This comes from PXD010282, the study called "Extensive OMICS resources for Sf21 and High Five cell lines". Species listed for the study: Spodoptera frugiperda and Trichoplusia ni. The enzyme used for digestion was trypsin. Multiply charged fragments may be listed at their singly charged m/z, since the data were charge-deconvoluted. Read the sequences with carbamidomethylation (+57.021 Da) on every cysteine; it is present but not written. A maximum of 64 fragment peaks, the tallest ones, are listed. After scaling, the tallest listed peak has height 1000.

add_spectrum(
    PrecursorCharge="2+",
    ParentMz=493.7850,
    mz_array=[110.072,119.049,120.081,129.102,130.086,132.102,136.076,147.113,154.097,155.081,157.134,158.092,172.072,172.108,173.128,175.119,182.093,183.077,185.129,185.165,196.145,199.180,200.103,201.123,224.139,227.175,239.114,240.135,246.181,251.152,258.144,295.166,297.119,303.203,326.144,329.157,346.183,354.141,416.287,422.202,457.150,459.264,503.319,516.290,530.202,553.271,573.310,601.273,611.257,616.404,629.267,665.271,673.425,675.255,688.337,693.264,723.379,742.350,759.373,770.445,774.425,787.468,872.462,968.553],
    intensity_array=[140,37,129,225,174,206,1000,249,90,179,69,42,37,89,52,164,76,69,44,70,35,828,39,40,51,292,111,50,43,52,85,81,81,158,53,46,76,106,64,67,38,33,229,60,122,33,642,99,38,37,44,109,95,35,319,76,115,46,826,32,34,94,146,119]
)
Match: QANGLSLGVK, probability 99%
PTMs: none | Molecular formula: C42H75N13O14 | Error: -0.2 ppm | Bonds covered: 8 of 9 | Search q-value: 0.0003 | Stretches of unproven order: Q1-A2
Annotation:
| m/z | ion |
|---|---|
| 129.10 | y1-H2O |
| 130.09 | y1-NH3 |
| 147.11 | y1 |
| 172.11 | a2 |
| 182.09 | b2-H2O |
| 183.08 | b2-NH3 |
| 200.10 | b2 |
| 246.18 | y2 |
| 297.12 | b3-NH3 |
| 303.20 | y3 |
| 354.14 | b4-NH3 |
| 416.29 | y4 |
| 503.32 | y5 |
| 553.27 | b6-H2O |
| 616.40 | y6 |
| 673.43 | y7 |
| 723.38 | b8-H2O |
| 770.45 | y8-NH3 |
| 787.47 | y8 |